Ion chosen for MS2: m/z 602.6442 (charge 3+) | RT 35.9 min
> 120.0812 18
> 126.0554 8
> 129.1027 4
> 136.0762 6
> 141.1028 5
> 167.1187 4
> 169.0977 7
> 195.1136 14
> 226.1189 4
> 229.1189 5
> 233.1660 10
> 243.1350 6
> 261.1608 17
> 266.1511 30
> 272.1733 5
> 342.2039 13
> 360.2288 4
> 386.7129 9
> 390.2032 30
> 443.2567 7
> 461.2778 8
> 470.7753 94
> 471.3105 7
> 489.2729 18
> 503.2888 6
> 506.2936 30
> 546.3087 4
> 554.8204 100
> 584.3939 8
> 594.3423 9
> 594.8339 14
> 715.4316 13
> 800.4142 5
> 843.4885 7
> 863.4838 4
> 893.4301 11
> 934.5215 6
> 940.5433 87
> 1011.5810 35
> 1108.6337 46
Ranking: no reliable match
Precursor neutral mass: 1804.911 Da

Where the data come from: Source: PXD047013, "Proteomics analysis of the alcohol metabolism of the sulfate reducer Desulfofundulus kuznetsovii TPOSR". Material from Desulfofundulus sp. TPOSR was analysed. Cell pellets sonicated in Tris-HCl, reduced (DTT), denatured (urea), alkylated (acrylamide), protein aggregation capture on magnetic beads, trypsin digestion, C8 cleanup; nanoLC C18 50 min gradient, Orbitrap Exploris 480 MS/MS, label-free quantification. Recorded for this sample: strain: TPOSR (DSM 110707); genome: GCF_011393055.1; material: cells; treatment: lactate (20 mM) as electron donor; time: mid-exponential phase. Protease for the digest: trypsin. These are HCD spectra acquired on Orbitrap Exploris 480.